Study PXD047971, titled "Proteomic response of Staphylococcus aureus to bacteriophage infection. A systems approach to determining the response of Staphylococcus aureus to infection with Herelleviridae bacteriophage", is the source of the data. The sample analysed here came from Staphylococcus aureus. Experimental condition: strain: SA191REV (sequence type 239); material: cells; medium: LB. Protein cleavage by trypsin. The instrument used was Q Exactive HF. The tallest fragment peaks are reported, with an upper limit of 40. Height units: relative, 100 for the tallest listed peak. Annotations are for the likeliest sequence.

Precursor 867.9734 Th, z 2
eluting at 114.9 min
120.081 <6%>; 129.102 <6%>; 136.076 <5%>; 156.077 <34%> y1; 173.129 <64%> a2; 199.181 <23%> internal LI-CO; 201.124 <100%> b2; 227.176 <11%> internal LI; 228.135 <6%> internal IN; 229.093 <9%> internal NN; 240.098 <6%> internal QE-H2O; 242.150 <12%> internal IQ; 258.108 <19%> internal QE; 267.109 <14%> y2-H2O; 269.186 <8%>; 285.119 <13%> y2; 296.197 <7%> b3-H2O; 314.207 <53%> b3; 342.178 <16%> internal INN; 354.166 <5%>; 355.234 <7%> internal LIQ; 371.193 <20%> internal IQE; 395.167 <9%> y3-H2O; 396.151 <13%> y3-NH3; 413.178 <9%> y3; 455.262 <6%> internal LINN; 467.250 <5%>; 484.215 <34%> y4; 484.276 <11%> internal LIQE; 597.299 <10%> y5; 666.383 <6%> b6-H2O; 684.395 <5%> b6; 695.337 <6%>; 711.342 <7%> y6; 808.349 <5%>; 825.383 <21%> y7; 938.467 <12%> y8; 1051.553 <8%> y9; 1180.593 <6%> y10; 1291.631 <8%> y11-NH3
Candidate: TVLIQELINNIAQEH (99%)
Theoretical neutral mass: 1733.9312 Da | Cleavages seen: 12 of 14 | Species: Staphylococcus aureus | Cleavage: one end was not made by the enzyme | Residues whose order the peaks leave open: T1-V2, I4-Q5